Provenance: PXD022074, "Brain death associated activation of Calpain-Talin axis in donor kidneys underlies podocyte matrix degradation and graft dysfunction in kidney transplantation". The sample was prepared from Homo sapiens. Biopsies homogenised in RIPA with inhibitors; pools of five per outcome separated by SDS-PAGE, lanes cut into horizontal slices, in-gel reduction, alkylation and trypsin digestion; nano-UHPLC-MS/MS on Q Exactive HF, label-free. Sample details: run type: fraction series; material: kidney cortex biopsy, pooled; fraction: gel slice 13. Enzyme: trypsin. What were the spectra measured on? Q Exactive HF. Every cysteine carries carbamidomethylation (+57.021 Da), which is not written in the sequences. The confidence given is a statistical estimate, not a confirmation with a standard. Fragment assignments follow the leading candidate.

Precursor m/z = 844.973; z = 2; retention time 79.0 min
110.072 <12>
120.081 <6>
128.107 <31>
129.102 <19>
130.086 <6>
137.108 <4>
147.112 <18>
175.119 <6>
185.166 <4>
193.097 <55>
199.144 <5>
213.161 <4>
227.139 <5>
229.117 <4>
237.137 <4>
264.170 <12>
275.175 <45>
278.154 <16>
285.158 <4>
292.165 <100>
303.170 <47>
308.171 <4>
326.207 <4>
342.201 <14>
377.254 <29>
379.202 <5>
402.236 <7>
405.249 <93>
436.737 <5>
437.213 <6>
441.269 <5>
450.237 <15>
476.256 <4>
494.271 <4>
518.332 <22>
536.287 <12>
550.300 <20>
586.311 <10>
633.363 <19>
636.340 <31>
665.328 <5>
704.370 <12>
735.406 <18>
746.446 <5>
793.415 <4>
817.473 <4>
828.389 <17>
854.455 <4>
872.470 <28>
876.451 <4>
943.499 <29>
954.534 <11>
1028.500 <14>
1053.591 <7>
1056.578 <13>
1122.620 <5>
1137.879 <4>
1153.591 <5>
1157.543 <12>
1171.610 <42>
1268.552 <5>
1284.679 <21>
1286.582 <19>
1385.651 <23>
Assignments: none
Rank 1: no peptide assigned
Observed mass: 1687.931 Da